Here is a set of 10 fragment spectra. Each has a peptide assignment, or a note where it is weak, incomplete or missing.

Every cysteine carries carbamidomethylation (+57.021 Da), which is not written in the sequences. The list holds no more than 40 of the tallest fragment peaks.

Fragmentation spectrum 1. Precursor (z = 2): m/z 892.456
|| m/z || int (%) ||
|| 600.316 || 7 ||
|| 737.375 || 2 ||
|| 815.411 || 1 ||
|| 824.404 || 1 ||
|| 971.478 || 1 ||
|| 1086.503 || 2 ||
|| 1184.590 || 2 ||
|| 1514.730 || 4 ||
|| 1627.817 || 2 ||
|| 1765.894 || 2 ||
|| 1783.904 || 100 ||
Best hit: GVIVDK(hib)DFSHPQMPK
Chance of being right: 0.85
Molecular formula: C80H126N20O24S | Calculated monoisotopic mass: 1782.8975 Da | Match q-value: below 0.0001
Explained peaks:
* 600.316 = y5
* 737.375 = y6
* 824.404 = y7
* 971.478 = y8
* 1086.503 = y9
* 1514.730 = y12
* 1627.817 = y13
* 1184.590 = b10
* 1783.904 = parent

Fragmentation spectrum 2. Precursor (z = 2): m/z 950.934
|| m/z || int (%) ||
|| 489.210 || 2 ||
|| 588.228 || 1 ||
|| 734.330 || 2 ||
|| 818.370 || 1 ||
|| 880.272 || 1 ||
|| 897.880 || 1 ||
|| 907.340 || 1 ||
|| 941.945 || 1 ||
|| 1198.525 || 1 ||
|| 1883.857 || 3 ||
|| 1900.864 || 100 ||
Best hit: VGM(ox)GQK(hib)DSYVGDEAQSK
Chance of being right: 0.40
Explained peaks:
* 734.330 = y7
* 1198.525 = y11
* 489.210 = b5
* 818.370 = b7
* 941.945 = parent-18^2
* 1900.864 = parent

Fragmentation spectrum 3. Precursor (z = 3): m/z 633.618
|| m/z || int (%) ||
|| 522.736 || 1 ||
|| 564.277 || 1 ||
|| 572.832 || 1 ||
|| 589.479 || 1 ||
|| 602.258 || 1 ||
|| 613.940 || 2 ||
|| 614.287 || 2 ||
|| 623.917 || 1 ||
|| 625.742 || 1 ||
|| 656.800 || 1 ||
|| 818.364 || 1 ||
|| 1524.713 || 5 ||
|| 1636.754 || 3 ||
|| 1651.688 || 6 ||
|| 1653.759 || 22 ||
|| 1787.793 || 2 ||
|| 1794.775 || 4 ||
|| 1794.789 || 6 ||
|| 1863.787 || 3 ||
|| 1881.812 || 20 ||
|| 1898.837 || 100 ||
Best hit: NMEK(hib)EHMDAINHDTK
Chance of being right: 0.35
Explained peaks:
* 614.287 = y5
* 522.736 = y9^2
* 1524.713 = y12
* 1653.759 = y13
* 1651.688 = b13
* 1898.837 = parent

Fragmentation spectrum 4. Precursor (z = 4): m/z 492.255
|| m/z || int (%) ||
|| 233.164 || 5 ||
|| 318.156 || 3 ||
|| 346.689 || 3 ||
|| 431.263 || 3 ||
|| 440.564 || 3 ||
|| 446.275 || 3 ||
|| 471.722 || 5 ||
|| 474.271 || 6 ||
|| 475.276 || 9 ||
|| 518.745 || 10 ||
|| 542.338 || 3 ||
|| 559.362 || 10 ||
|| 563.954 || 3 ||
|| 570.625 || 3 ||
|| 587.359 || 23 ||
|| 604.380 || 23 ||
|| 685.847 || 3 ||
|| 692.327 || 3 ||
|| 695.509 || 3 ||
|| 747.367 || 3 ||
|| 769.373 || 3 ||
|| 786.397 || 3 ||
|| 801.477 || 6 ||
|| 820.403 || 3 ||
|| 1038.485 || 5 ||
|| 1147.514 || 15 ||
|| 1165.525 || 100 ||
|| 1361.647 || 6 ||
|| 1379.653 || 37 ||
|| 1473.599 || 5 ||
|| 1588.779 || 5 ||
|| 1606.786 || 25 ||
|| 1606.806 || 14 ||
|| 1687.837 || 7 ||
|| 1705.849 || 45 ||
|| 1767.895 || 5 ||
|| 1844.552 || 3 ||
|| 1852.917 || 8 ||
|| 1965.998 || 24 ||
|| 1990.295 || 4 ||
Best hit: LFVGGIK(hib)EDTEEHHLR
Chance of being right: 0.55
Next best: IFVGGIK(hib)EDTEEHHLR 0.35
Explained peaks under the best match:
* 820.403 = y6
* 518.745 = y8^2
* 1165.525 = y9
* 1379.653 = y10
* 1606.786 = y13
* 1705.849 = y14
* 1852.917 = y15
* 474.271 = b5
* 587.359 = b6
* 801.477 = b7
* 1147.514 = y9-18
* 1361.647 = y10-18
* 1588.779 = y13-18
* 1687.837 = y14-18
* 233.164 = a2
* 446.275 = a5
* 559.362 = a6
* 1965.998 = parent

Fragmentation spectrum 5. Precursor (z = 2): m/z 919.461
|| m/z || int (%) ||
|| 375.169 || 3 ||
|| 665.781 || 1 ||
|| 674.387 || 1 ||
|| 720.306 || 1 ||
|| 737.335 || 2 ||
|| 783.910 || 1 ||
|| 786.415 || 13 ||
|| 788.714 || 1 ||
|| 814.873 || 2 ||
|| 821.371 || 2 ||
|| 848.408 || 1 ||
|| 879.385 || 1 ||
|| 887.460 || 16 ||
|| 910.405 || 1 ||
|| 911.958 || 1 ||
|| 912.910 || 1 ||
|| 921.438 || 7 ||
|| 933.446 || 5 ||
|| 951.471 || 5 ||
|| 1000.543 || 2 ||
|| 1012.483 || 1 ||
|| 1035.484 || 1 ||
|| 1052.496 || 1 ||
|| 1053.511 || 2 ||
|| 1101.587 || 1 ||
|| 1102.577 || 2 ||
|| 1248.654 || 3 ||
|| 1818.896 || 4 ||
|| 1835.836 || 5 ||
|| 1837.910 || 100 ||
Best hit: CK(hib)SQFTITPGSEQIR
Chance of being right: 0.40
Explained peaks:
* 786.415 = y7
* 887.460 = y8
* 1000.543 = y9
* 1101.587 = y10
* 1248.654 = y11
* 375.169 = b2
* 737.335 = b5
* 951.471 = b7
* 1052.496 = b8
* 720.306 = b5-17
* 933.446 = b7-18
* 1035.484 = b8-17
* 1837.910 = parent

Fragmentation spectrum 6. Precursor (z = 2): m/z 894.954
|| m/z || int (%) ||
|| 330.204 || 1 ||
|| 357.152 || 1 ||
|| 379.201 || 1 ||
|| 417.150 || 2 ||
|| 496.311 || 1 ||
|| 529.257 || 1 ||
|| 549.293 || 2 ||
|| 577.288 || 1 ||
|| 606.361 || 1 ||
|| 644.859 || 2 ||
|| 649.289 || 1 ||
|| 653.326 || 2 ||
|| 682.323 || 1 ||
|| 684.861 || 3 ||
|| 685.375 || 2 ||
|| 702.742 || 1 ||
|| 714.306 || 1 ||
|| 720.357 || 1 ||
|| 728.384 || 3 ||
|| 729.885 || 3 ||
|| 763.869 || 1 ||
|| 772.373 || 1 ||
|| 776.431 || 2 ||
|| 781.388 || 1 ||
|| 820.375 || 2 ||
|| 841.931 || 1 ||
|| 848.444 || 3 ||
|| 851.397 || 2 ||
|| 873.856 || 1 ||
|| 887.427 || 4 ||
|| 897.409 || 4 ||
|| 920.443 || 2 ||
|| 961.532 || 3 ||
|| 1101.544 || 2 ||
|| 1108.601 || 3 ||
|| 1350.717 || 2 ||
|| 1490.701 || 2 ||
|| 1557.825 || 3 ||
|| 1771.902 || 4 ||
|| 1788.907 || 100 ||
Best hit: GYISPYFINTSKGQK(hib)
Chance of being right: 0.35
Explained peaks:
* 848.444 = y7
* 961.532 = y8
* 1108.601 = y9
* 684.861 = y11^2
* 728.384 = y12^2
* 1350.717 = y11-18
* 1788.907 = parent

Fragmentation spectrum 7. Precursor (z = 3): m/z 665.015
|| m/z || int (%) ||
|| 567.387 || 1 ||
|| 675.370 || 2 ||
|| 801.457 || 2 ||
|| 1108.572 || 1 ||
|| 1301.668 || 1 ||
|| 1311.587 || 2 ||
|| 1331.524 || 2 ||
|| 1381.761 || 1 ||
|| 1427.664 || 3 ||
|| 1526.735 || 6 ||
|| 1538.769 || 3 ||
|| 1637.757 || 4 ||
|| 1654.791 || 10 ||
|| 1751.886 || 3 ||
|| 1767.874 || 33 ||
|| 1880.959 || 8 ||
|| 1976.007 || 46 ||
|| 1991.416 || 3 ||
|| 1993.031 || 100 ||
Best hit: QLK(hib)DKADFCIIHYAGK
Chance of being right: 0.20
Next best: QLKDK(hib)ADFCIIHYAGK 0.20
Explained peaks under the best match:
* 801.457 = y7
* 1108.572 = y9
* 1751.886 = y14
* 1538.769 = b12-17
* 1993.031 = parent

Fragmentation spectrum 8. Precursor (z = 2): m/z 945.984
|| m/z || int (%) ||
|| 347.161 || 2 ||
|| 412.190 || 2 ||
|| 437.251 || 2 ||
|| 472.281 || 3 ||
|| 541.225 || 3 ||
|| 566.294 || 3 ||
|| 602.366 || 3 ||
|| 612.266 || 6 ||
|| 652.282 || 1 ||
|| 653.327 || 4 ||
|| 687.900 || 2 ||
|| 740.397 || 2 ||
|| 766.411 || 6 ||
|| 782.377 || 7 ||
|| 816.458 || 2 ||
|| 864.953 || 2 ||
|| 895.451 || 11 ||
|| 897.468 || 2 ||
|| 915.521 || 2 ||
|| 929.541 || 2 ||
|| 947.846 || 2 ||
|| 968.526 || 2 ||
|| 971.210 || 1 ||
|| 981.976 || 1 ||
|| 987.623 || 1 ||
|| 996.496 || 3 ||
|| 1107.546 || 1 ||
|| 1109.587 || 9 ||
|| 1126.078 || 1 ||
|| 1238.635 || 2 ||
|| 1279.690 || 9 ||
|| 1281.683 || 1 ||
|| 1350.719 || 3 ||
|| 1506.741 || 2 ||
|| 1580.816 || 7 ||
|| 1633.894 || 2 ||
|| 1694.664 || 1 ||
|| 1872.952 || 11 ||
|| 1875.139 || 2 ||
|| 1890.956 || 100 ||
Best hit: YFTEAGLK(hib)ELSEYVR
Chance of being right: 0.90
Molecular formula: C87H131N19O28 | Calculated monoisotopic mass: 1889.9411 Da | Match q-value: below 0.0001
Explained peaks:
* 437.251 = y3
* 566.294 = y4
* 653.327 = y5
* 766.411 = y6
* 895.451 = y7
* 1109.587 = y8
* 1279.690 = y10
* 1350.719 = y11
* 740.397 = y12^2
* 1580.816 = y13
* 412.190 = b3
* 541.225 = b4
* 612.266 = b5
* 782.377 = b7
* 996.496 = b8
* 1238.635 = b10
* 1107.546 = b9-18
* 1890.956 = parent

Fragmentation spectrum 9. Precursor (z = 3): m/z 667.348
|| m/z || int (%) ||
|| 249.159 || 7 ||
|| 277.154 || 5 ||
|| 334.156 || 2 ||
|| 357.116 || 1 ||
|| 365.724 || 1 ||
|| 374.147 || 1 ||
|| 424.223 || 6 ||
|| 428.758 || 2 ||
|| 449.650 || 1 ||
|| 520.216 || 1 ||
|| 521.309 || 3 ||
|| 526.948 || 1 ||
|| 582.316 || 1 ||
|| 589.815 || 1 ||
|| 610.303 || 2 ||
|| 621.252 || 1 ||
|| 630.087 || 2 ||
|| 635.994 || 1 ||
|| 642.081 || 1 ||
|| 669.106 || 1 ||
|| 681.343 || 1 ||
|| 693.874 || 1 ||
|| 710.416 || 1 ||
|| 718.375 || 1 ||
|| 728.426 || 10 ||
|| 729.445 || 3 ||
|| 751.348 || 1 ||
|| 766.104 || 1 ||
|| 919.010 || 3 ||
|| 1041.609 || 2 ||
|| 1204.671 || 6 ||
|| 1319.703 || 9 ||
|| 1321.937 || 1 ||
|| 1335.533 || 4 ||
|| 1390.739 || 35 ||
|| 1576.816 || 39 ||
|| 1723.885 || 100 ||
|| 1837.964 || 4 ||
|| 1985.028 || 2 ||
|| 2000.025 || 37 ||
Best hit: YLFWADYGQKPK(hib)IER
Chance of being right: 0.85
Molecular formula: C96H138N22O25 | Calculated monoisotopic mass: 1999.0203 Da | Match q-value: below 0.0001
Explained peaks:
* 728.426 = y5
* 1041.609 = y8
* 521.309 = y8^2
* 1204.671 = y9
* 1319.703 = y10
* 1390.739 = y11
* 1576.816 = y12
* 1723.885 = y13
* 277.154 = b2
* 424.223 = b3
* 610.303 = b4
* 681.343 = b5
* 710.416 = y5-18
* 249.159 = a2
* 2000.025 = parent
* 334.156 = FW internal
* 520.216 = FWAD internal

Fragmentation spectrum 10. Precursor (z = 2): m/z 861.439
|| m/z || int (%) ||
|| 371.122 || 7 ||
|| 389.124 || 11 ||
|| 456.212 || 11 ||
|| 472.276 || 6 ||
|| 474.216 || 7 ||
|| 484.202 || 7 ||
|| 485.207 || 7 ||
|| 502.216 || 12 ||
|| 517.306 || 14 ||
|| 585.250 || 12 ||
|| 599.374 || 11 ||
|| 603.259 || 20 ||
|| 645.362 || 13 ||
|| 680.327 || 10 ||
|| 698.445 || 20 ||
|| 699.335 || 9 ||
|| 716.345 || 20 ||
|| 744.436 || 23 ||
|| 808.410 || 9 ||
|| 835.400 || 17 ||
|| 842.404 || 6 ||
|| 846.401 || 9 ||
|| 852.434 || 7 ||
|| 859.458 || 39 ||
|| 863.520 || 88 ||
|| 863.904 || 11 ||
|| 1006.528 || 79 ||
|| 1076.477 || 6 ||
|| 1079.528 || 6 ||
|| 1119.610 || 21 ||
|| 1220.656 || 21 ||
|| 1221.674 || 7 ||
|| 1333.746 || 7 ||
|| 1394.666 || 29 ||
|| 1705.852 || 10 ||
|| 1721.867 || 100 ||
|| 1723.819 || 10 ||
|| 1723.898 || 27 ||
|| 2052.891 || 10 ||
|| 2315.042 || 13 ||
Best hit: DADSITLFDVQQK(hib)R
Chance of being right: 0.90
Molecular formula: C74H120N20O27 | Calculated monoisotopic mass: 1720.8632 Da | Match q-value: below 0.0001
Explained peaks:
* 517.306 = y3
* 645.362 = y4
* 744.436 = y5
* 859.458 = y6
* 1006.528 = y7
* 1119.610 = y8
* 1220.656 = y9
* 1333.746 = y10
* 389.124 = b4
* 502.216 = b5
* 603.259 = b6
* 716.345 = b7
* 371.122 = b4-18
* 484.202 = b5-18
* 585.250 = b6-18
* 474.216 = a5
* 852.434 = parent-18^2
* 1721.867 = parent

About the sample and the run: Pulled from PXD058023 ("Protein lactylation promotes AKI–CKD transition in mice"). organism=Mus musculus. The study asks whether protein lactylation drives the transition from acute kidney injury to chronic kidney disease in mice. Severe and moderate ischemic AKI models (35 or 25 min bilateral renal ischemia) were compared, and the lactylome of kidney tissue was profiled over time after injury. Proteins were subjected to digestion with trypsin. Instrument | timsTOF Pro. These are deconvoluted peaks, so an ion of higher charge, the precursor included, can appear at its 1+ m/z.